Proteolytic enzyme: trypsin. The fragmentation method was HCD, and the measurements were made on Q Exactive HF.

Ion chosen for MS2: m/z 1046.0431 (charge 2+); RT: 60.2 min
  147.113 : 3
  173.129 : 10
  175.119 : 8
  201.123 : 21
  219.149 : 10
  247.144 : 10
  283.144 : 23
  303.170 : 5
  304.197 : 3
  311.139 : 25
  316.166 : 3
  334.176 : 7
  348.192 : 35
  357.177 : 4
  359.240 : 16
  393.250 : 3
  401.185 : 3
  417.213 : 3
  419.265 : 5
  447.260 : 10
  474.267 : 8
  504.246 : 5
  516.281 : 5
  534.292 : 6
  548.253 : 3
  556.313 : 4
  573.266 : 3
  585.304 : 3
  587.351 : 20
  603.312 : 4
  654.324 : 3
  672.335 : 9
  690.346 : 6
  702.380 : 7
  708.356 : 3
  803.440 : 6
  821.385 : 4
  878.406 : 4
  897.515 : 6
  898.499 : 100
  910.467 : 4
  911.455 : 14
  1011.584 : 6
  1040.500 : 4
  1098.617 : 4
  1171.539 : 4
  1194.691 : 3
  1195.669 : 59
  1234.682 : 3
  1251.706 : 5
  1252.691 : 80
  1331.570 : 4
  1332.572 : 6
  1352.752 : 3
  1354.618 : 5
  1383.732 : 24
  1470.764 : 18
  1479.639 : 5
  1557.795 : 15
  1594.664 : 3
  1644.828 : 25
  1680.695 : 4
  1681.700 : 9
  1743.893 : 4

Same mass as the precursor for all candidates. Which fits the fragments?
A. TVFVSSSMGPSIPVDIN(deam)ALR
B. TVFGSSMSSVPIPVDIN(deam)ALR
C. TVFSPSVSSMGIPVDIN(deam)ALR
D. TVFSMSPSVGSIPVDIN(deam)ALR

TVFVSSSMGPSIPVDIN(deam)ALR, listed as A. Matches (b and y ions) = 20 for A, 10 for B, 10 for C and 11 for D.

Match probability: 99%
Identified fragments: 175.119 y1 +R; 359.240 y3 +AL; 474.267 y4 +N(deam); 587.351 y5 +I; 702.380 y6 +D; 898.499 y8 +PV; 1011.584 y9 +I; 1098.617 y10 +S; 1195.669 y11 +P; 1252.691 y12 +G; 1383.732 y13 +M; 1470.764 y14 +S; 1557.795 y15 +S; 1644.828 y16 +S; 1743.893 y17 +V; 201.123 b2 +TV; 348.192 b3 +F; 447.260 b4 +V; 534.292 b5 +S; 708.356 b7 +SS; 1234.682 y12-18; 516.281 b5-18; 603.312 b6-18; 690.346 b7-18; 821.385 b8-18; 878.406 b9-18; 173.129 a2; 419.265 a4; 219.149 internal VF-28; 247.144 internal VF; 316.166 internal FVS-18; 334.176 internal FVS